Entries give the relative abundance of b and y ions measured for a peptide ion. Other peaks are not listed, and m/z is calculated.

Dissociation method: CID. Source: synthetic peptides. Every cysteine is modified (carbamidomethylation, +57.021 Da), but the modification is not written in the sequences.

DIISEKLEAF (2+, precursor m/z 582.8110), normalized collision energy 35
166.086 9 y1
229.118 42 b2
237.123 29 y2
342.202 30 b3
366.166 5 y3
429.234 9 b4
464.753 3 b8^2
468.755 40 y8^2
479.250 6 y4
500.271 31 b9^2
558.277 7 b5
607.345 18 y5
686.372 5 b6
736.388 18 y6
799.456 14 b7
823.420 100 y7
928.499 65 b8
936.504 83 y8
999.536 83 b9

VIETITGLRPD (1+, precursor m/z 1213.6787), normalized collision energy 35
387.199 1 y3
443.250 5 b4
500.283 2 y4
556.334 2 b5
557.304 4 y5
657.382 3 b6
658.352 7 y6
714.403 4 b7
771.436 6 y7
827.487 5 b8
872.484 99 y8
983.588 100 b9
1001.526 11 y9
1080.641 28 b10
1114.610 3 y10

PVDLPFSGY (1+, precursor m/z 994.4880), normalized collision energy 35
312.155 4 b3
326.135 3 y3
425.239 7 b4
473.203 2 y4
522.292 4 b5
570.256 100 y5
669.361 9 b6
683.340 14 y6
756.393 13 b7
798.367 1 y7
813.414 18 b8

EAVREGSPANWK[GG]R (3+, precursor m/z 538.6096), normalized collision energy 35
175.119 6 y1
201.087 1 b2
302.172 11 y3^2
359.193 26 y4^2
365.180 1 b7^2
413.706 4 b8^2
417.257 32 y2
443.238 100 y6^2
449.225 8 b9^2
456.257 2 b4
486.754 6 y7^2
506.246 9 b10^2
515.265 5 y8^2
579.786 2 y9^2
585.299 3 b5
599.286 4 b11^2
603.336 40 y3
642.321 3 b6
657.837 6 y10^2
707.371 13 y11^2
717.379 58 y4
720.355 8 b12^2
729.353 26 b7
742.889 3 y12^2
788.416 11 y5
885.469 9 y6
897.442 8 b9
1011.485 3 b10

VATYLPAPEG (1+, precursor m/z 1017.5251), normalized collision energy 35
302.135 20 y3
373.172 2 y4
470.225 100 y5
548.308 12 b5
583.309 16 y6
645.361 4 b6
716.398 60 b7
746.372 5 y7
813.451 6 b8
847.420 4 y8
942.493 16 b9

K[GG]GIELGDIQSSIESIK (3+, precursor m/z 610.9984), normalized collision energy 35
260.197 3 y2
300.167 1 b2
328.192 1 b5^2
338.697 1 y6^2
347.229 15 y3
356.703 2 b6^2
382.213 3 y7^2
413.251 6 b3
414.217 16 b7^2
446.243 29 y8^2
470.759 77 b8^2
476.271 20 y4
502.785 13 y9^2
534.788 100 b9^2
542.293 10 b4
560.298 10 y10^2
578.304 36 b10^2
589.356 42 y5
621.820 11 b11^2
645.351 6 y12^2
655.377 12 b5
676.388 37 y6
678.362 10 b12^2
709.872 3 y13^2
712.399 8 b6
742.883 16 b13^2
763.420 96 y7
766.414 2 y14^2
786.399 5 b14^2
794.925 2 y15^2
827.426 56 b7
842.941 12 b15^2
891.478 55 y8
940.510 26 b8
1004.562 1 y9
1068.568 2 b9